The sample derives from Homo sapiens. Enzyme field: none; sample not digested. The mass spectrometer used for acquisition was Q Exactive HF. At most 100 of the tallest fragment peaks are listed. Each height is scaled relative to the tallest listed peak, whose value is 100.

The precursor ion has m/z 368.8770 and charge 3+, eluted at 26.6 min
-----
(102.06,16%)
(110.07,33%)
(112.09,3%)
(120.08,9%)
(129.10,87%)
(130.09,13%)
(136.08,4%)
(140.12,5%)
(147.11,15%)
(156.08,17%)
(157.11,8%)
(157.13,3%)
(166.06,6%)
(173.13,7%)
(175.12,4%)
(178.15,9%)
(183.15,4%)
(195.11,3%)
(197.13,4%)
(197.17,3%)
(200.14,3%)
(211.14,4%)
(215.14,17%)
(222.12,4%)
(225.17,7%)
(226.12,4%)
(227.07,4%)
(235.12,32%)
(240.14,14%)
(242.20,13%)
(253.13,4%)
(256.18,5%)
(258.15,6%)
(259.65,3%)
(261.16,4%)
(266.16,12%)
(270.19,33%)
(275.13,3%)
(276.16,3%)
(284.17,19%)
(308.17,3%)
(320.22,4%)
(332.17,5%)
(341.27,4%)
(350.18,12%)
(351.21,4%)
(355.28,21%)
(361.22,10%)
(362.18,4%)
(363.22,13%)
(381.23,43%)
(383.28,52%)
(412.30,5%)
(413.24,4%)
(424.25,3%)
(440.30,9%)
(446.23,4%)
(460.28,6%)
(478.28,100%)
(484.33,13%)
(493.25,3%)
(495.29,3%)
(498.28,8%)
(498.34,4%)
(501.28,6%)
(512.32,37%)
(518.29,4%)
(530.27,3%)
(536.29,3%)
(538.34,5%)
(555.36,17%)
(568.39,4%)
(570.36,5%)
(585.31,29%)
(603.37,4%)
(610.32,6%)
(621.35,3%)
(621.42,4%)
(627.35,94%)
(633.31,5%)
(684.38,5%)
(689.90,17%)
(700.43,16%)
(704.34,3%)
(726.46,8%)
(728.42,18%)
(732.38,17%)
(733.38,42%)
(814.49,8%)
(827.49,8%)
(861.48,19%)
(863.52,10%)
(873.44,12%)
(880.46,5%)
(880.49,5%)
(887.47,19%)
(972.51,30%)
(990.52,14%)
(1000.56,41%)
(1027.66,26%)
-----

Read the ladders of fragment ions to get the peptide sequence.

Precursor record: m/z 368.8770 | charge 3+ | neutral mass 1103.609 Da.

y series from the C-terminal end, starting value H2O + H+ (19.018):
y1 147.11: +128.09 = K
y2 284.17: +137.06 = H
y3 381.23: +97.06 = P
y4 478.28: +97.05 = P
Beyond the last y ion, up to the whole peptide (MH+): 626.34 = a stretch that the mass alone does not identify

b ions: N-terminus first, starting mass one proton (1.007):
b2 270.19: +269.18 = tentatively L/I + R, order unknown
b3 383.28: +113.09 = L/I
b4 512.32: +129.04 = E
b5 627.35: +115.03 = D

From these steps alone: (269.18 Da)LEDPPHK. L is written for L/I.

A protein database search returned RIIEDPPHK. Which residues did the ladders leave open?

- RI: calculated 269.185, observed 269.18
Whole peptide: calculated 1103.609 Da, measured 1103.609.

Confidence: 99%
Matched peaks: 478.28 -> y4; 627.35 -> b5; 129.10 -> y1-H2O; 383.28 -> b3; 381.23 -> y3; 512.32 -> b4; 270.19 -> b2; 110.07 -> imm H; 355.28 -> a3; 284.17 -> y2; 102.06 -> imm E; 147.11 -> y1; 242.20 -> a2; 484.33 -> a4; 363.22 -> y3-H2O; 130.09 -> y1-NH3; 266.16 -> y2-H2O; 610.32 -> b5-NH3; 332.17 -> int PPH; 495.29 -> b4-NH3; 704.34 -> y6-H2O; 112.09 -> imm R-NH3